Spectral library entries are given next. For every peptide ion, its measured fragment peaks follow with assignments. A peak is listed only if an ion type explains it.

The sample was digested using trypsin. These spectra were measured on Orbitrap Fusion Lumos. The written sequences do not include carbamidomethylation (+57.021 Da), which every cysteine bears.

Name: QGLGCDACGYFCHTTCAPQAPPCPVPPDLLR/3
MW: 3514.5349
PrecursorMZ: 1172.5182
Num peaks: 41
110.071 2 imm H
133.042 3 imm C(cam)
158.091 1 a2
168.076 2 b2-H2O
175.118 4 y1
186.087 3 b2
195.112 1 int. PP
218.058 1 int. GC
226.119 7 int. PQ
230.095 3 int. PC-CO
258.090 4 int. PC
282.144 3 b3-NH3
297.156 4 int. APQ
298.095 1 int. CH
299.172 3 b3
339.166 3 b4-NH3
355.142 5 int. PPC
355.713 1 y6++
356.196 3 b4
357.156 2 int. CPV
401.286 12 y3
499.195 3 b5-NH3
499.282 1 y4-NH3
516.313 1 y4
533.789 2 y9++
551.265 6 int. PPCPV
613.243 2 b6-H2O
613.367 2 y5
614.226 6 b6-NH3
685.266 4 b7-NH3
693.395 5 y6-NH3
710.417 29 y6
809.495 1 y7
845.284 1 b8-NH3
906.537 24 y8
1066.573 5 y9
1163.617 19 y10
1212.444 1 b11-NH3
1243.653 2 y11-NH3
1260.674 100 y11
1331.707 8 y12
Conf.: very high, 99%

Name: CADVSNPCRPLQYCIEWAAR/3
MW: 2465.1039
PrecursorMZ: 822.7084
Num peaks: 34
133.043 8 a1
159.091 3 imm W
175.119 8 y1
187.106 3 int. VS
204.080 23 a2
215.101 1 int. DV
229.128 1 y2-NH3
232.074 12 b2
258.090 2 int. PC
300.165 2 y3-NH3
329.090 3 b3-H2O
347.101 42 b3
414.189 2 int. PCR
503.273 11 y4
515.193 2 b5-H2O
632.310 4 y5
745.397 3 y6
781.901 1 y12++
905.431 6 y7
1051.998 1 y17-NH3++
1068.485 7 y8
1196.550 2 y9
1406.679 19 y11
1722.815 4 y13
1802.841 9 y14-NH3
1819.869 86 y14
1916.892 7 y15-NH3
1933.910 26 y15
2003.913 5 y16-NH3
2020.942 100 y16
2120.006 31 y17
2217.021 4 y18-H2O
2235.040 44 y18
2306.067 9 y19
Conf.: very high, 99%

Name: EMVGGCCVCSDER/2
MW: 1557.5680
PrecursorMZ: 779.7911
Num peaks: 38
102.054 2 a1
104.052 2 imm M
115.050 2 int. GG
129.102 2 int. VG-CO
133.043 8 imm C(cam)
157.097 3 int. VG
175.119 16 y1
214.119 2 int. VGG
218.058 2 int. GC
232.111 2 int. CV-CO
233.095 46 a2
243.079 8 b2-H2O
260.106 3 int. CV
261.090 33 b2
275.081 5 int. GGC
286.150 2 y2-H2O
304.161 58 y2
321.067 2 int. CC
342.146 9 b3-H2O
374.150 2 int. VGGC
378.087 2 int. GCC
399.171 5 b4-H2O
419.188 4 y3
420.137 2 int. CCV
435.112 2 int. GGCC
456.191 5 b5-H2O
506.222 14 y4
543.198 2 y8++
649.229 4 y5-NH3
666.250 42 y5
765.318 24 y6
908.313 2 y7-NH3
925.348 37 y7
1085.375 16 y8
1142.400 21 y9
1182.404 3 y10-NH3
1199.420 100 y10
1298.485 25 y11
Conf.: very high, 99%

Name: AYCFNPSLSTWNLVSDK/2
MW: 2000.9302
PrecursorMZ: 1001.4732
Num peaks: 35
120.081 9 imm F
129.102 6 y1-H2O
130.086 5 y1-NH3
133.043 64 imm C(cam)
136.076 16 imm Y
147.113 8 y1
185.092 4 int. PS
207.112 28 a2
235.108 23 b2
262.142 9 y2
280.112 37 int. CF-CO
301.129 6 int. WN
308.105 22 int. CF
324.100 11 int. YC
349.172 40 y3
367.146 8 a3
377.127 6 b3-H2O
385.209 4 int. PSLS
395.137 52 b3
402.178 7 int. TWN
414.213 8 int. WNL
422.149 38 int. CFN
448.240 21 y4
489.208 6 int. STWN
561.321 16 y5
672.334 4 int. PSLSTW
675.366 28 y6
861.447 23 y7
962.494 21 y8
1049.520 40 y9
1162.615 16 y10
1249.644 13 y11
1328.682 10 y12-H2O
1346.692 100 y12
1460.751 13 y13
Conf.: very high, 99%

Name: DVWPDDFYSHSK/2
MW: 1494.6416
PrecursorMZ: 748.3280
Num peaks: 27
110.071 4 imm H
120.080 3 imm F
129.102 4 y1-H2O
136.075 2 imm Y
147.113 4 y1
159.091 100 imm W
187.107 18 a2
213.086 2 int. PD
215.102 5 b2
225.098 4 int. SH
234.145 4 y2
328.113 6 int. PDD
353.191 3 y3-H2O
371.199 7 y3
458.235 12 y4
475.184 4 int. PDDF
621.298 7 y5
638.246 2 int. PDDFY
725.277 2 int. PDDFYS
768.367 10 y6
865.377 2 y7-H2O
883.393 12 y7
998.418 13 y8
1077.465 3 y9-H2O
1095.471 78 y9
1264.524 11 y10-NH3
1281.553 6 y10
Conf.: very high, 99%

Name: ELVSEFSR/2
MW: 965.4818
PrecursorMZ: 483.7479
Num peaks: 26
102.055 2 a1
120.081 1 imm F
158.092 1 y1-NH3
159.113 2 int. VS-CO
169.097 1 int. VS-H2O
175.119 6 y1
187.107 3 int. VS
189.087 2 int. SE-CO
199.071 2 int. SE-H2O
215.139 41 a2
217.081 4 int. SE
225.123 6 b2-H2O
243.134 15 b2
245.124 4 y2-NH3
262.151 5 y2
324.191 3 b3-H2O
364.149 1 int. SEF
392.192 4 y3-NH3
409.219 26 y3
520.250 2 y4-H2O
538.261 18 y4
607.283 5 y5-H2O
625.293 100 y5
706.349 5 y6-H2O
724.361 53 y6
837.445 2 y7
Conf.: very high, 99%